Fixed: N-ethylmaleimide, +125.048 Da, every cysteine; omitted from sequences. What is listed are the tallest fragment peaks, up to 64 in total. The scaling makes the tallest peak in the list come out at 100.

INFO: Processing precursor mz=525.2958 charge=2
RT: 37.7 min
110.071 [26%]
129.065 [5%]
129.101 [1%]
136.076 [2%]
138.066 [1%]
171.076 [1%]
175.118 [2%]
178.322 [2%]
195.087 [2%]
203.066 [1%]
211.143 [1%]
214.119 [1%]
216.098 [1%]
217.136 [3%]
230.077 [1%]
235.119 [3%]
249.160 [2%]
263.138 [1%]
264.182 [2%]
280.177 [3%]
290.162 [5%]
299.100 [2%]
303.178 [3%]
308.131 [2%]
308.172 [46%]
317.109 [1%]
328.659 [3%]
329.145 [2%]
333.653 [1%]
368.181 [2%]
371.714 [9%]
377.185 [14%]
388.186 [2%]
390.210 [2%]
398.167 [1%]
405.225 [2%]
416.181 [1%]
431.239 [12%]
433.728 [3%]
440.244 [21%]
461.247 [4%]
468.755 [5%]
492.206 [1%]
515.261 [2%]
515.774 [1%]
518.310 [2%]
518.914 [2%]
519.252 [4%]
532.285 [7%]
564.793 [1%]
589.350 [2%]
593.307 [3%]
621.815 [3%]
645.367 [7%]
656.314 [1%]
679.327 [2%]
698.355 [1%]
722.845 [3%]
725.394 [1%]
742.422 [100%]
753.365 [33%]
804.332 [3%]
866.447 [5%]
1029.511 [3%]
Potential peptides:
* LGHPLAASGAR [0.99]
Modified residues: none | Mass error: -0.7 ppm | Matched intensity: 69% | Bond coverage: 9 of 10 | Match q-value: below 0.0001 | Neutral mass: 1048.577 Da
Marked peaks:
110.071 [26%] [immonium H]
129.065 [5%] [int. GA]
129.101 [1%] [?]
136.076 [2%] [?]
138.066 [1%] [?]
171.076 [1%] [?]
175.118 [2%] [y1]
178.322 [2%] [?]
195.087 [2%] [int. GH]
203.066 [1%] [?]
211.143 [1%] [int. PL]
214.119 [1%] [?]
216.098 [1%] [int. ASG]
217.136 [3%] [?]
230.077 [1%] [?]
235.119 [3%] [int. HP]
249.160 [2%] [?]
263.138 [1%] [?]
264.182 [2%] [?]
280.177 [3%] [a3]
290.162 [5%] [b3-H2O]
299.100 [2%] [?]
303.178 [3%] [y3]
308.131 [2%] [?]
308.172 [46%] [b3]
317.109 [1%] [?]
328.659 [3%] [?]
329.145 [2%] [?]
333.653 [1%] [?]
368.181 [2%] [?]
371.714 [9%] [y8^2]
377.185 [14%] [?]
388.186 [2%] [?]
390.210 [2%] [y4]
398.167 [1%] [?]
405.225 [2%] [b4]
416.181 [1%] [?]
431.239 [12%] [y9-H2O^2]
433.728 [3%] [?]
440.244 [21%] [y9^2]
461.247 [4%] [y5]
468.755 [5%] [y10^2]
492.206 [1%] [?]
515.261 [2%] [y6-NH3]
515.774 [1%] [?]
518.310 [2%] [b5]
518.914 [2%] [?]
519.252 [4%] [?]
532.285 [7%] [y6]
564.793 [1%] [?]
589.350 [2%] [b6]
593.307 [3%] [?]
621.815 [3%] [?]
645.367 [7%] [y7]
656.314 [1%] [?]
679.327 [2%] [?]
698.355 [1%] [?]
722.845 [3%] [?]
725.394 [1%] [y8-NH3]
742.422 [100%] [y8]
753.365 [33%] [?]
804.332 [3%] [?]
866.447 [5%] [?]
1029.511 [3%] [?]

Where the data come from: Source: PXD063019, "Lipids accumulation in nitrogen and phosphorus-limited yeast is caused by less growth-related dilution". Species listed for the study: Yarrowia lipolytica and Rhodotorula toruloides. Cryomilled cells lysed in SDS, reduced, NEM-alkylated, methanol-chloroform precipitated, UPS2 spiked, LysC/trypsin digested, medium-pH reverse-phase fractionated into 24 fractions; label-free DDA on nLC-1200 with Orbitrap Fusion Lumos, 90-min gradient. Sample conditions: strain: IFO0880; material: cells; method: label-free data-dependent acquisition, Orbitrap Fusion Lumos. Digestion: trypsin. Ions fragmented via HCD.